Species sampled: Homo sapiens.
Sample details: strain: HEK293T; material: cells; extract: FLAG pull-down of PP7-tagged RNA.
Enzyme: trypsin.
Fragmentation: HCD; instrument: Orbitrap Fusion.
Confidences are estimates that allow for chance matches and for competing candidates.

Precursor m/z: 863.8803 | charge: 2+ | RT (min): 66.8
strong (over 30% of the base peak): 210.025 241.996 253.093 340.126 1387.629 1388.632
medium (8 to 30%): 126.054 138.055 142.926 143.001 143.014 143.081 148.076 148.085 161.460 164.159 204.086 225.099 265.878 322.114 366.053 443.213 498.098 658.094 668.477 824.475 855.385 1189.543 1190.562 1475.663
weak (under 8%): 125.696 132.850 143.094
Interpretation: DHSPTPSVFNSDEER[+10.0083] (moderate)
Marked peaks:
225.099 → a2
253.093 → b2
322.114 → b3-H2O
340.126 → b3
443.213 → y3
1189.543 → y10
1387.629 → y12
1388.632 → y12 M+1